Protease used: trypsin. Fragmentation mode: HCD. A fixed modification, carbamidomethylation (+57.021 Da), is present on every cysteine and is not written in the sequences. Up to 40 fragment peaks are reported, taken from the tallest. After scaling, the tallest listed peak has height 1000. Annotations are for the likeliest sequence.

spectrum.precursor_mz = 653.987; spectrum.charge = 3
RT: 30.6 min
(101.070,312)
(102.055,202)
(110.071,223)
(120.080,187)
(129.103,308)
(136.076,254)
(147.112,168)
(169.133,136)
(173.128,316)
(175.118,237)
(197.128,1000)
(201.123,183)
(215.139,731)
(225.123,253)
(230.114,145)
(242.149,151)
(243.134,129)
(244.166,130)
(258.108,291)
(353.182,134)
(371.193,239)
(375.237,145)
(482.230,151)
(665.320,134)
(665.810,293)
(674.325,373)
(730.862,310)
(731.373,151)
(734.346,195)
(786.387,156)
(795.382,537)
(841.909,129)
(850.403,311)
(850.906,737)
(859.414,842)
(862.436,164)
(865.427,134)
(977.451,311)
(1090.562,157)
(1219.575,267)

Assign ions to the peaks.
101.07 Q immonium | 102.06 a1 | 173.13 internal SL-CO | 175.12 y1 | 201.12 internal SL | 215.14 a2 | 225.12 b2-H2O | 230.11 internal QE-CO | 242.15 internal IQ | 243.13 b2 | 258.11 internal QE | 353.18 b3-H2O | 371.19 b3 | 375.24 y3 | 482.23 b4-H2O | 665.32 y11-H2O^2+ | 665.81 y11-NH3^2+ | 674.33 y11^2+ | 730.86 y12^2+ | 734.35 y6 | 786.39 y13-H2O^2+ | 795.38 y13^2+ | 850.40 y14-H2O^2+ | 850.91 y14-NH3^2+ | 859.41 y14^2+ | 862.44 y7 | 977.45 y8 | 1219.58 y10

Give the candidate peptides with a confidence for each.
(+42.01)-SIQEIQELDKDDESLR [99%]

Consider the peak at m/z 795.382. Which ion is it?
At m/z 795.382: y13^2+, corresponding to the last 13 residues (EIQELDKDDESLR), charge 2+.

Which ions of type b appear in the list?
b2 and b3.

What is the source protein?
Rho GDP-dissociation inhibitor 1 (ARHGDIA, P52565), residues 34 to 49.